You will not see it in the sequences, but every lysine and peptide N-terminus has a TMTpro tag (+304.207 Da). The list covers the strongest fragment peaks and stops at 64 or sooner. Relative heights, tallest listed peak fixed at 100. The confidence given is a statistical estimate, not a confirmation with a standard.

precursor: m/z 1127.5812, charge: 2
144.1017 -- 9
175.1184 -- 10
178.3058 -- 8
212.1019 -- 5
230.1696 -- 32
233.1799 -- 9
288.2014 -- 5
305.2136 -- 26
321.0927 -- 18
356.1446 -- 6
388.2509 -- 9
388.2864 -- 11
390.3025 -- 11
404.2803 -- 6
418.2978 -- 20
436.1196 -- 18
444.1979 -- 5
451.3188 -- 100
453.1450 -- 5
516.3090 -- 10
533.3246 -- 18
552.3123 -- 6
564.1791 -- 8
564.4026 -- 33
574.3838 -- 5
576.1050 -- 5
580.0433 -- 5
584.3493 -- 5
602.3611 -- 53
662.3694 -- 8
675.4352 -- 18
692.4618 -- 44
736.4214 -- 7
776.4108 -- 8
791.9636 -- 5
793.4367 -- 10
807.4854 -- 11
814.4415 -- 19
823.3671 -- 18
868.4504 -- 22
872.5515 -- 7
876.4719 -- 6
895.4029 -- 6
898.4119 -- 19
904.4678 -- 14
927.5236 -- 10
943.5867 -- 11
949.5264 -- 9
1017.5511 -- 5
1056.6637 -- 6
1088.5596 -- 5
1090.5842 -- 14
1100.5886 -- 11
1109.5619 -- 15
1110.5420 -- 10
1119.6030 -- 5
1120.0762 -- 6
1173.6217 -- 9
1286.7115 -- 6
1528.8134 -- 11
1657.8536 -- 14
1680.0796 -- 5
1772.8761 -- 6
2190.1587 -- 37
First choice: IDENQLM(+15.99)YLPDSIGGLR (high, 90%)
Modifications: oxidation on M7; Share of listed intensity explained: 33%; Bond coverage: 12 of 16; Taxon: Mus musculus; Neutral mass: 2253.148 Da; Order not fixed by the main ion series: P10-D11, S12-G15
Fragment ions: 175.1184 [y1] | 288.2014 [y2] | 305.2136 [whole tag] | 390.3025 [a1] | 418.2978 [b1] | 533.3246 [b2] | 584.3493 [y6-H2O] | 602.3611 [y6] | 662.3694 [b3] | 776.4108 [b4] | 814.4415 [y8] | 876.4719 [a5] | 904.4678 [b5] | 927.5236 [y9] | 1017.5511 [b6] | 1090.5842 [y10] | 1100.5886 [b7-CH4SO] | 1173.6217 [y11-CH4SO] | 1286.7115 [y12-CH4SO] | 1528.8134 [y14-CH4SO] | 1657.8536 [y15-CH4SO] | 1772.8761 [y16-CH4SO]

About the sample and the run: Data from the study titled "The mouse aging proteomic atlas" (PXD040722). The sample was obtained from Mus musculus. Recorded for this sample: strain: C57BL/6J; genotype: wild type; mixed in run: ages 6, 15, 24 and 30 months. Digestion: trypsin. Data acquired on Orbitrap Fusion Lumos.